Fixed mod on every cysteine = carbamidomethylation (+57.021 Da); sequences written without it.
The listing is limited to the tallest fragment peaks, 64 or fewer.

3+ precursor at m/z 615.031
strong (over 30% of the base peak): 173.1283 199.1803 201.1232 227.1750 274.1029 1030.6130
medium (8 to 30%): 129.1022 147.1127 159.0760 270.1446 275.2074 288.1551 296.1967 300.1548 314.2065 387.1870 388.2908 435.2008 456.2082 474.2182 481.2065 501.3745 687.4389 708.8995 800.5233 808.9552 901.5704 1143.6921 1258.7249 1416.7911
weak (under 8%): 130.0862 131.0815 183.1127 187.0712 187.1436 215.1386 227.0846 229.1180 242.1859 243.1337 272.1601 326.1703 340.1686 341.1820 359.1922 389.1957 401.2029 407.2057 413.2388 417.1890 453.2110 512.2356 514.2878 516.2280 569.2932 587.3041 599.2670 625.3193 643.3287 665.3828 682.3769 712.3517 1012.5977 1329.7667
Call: ILSISADIETIGEILKK
Match probability: 0.99
Modifications: none; Matched intensity: 85%; Neutral mass: 1842.071 Da
Peak identities:
y1-H2O	129.10
y1-NH3	130.09
internal SA-CO	131.08
y1	147.11
internal SA	159.08
internal LS-CO	173.13
internal LS-H2O	183.11
internal AD	187.07
internal TI-CO	187.14
a2	199.18
internal LS	201.12
internal TI	215.14
b2	227.18
internal DI	229.12
internal LK	242.19
internal IE	243.13
internal SIS-H2O	270.14
internal ISA	272.16
internal SAD	274.10
y2	275.21
internal SIS	288.16
b3-H2O	296.20
internal ADI	300.15
b3	314.21
internal SISA	359.19
internal ISAD	387.19
y3	388.29
internal ETIG	401.20
internal IGEI	413.24
y4	501.37
y12++	665.38
b7-H2O	682.38
y6	687.44
y13++	708.90
y7	800.52
y15++	808.96
y8	901.57
y9-H2O	1012.60
y9	1030.61
y10	1143.69
y11	1258.72
y12	1329.77
y13	1416.79

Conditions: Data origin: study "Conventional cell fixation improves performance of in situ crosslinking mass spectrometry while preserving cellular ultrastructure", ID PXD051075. Species in the dataset: Escherichia coli and Homo sapiens. Conditions of this sample: strain: A549; material: cells; treatment: 4% formaldehyde fixation + 0.1% Triton X-100 permeabilization; dose: 1 mM labeling reagent; time: 30 min labeling; medium: Ham's F-12K with 10% FBS. The protein sample was treated with trypsin for digestion. Setup: Orbitrap Eclipse, HCD.